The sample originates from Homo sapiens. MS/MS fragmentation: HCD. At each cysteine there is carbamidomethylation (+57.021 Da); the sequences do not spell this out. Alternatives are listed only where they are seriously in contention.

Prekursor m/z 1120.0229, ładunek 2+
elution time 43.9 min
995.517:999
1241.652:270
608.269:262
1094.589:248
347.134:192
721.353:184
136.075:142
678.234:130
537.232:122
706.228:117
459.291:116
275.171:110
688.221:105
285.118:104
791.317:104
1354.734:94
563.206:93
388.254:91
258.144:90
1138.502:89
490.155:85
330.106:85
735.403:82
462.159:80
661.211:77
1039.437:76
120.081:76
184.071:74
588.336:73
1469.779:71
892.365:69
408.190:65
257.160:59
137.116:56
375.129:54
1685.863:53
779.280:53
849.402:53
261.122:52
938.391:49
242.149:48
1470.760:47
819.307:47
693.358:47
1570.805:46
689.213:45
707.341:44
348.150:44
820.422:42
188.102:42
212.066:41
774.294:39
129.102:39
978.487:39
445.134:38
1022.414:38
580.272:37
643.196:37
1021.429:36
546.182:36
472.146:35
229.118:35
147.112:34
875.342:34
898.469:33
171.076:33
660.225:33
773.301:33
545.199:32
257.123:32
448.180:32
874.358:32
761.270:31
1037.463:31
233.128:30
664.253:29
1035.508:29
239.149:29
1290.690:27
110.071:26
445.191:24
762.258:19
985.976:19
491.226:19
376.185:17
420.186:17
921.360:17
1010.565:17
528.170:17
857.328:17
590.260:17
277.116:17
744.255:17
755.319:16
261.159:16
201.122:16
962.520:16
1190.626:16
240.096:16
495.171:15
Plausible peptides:
1. [Acetyl]-M[Oxidation]SNYDTDLFVPYFEAIQK	almost certain, 99%
Chemical formula: C103H147N21O33S; Calculated monoisotopic mass: 2238.0191 Da; Mass error: +5.4 ppm; Explained intensity: 50%; Bond coverage: 13 of 17; Protein match: Alanine--tRNA ligase, cytoplasmic (AARS1, P49588); Location: 255-272; Order not shown by the fragments: M1-D5
Ions assigned: 120.081 -> imm F; 129.102 -> y1-H2O; 136.075 -> imm Y; 147.112 -> y1; 257.160 -> y2-H2O; 258.144 -> y2-NH3; 275.171 -> y2; 376.185 -> int DLF; 388.254 -> y3; 408.190 -> int PYF; 445.191 -> int DTDL; 459.291 -> y4; 495.171 -> int YDTD; 537.232 -> int PYFE; 588.336 -> y5; 608.269 -> int PYFEA; 721.353 -> int PYFEAI; 735.403 -> y6; 898.469 -> y7; 978.487 -> y8-NH3; 995.517 -> y8; 1094.589 -> y9; 1241.652 -> y10; 1354.734 -> y11; 1469.779 -> y12; 1570.805 -> y13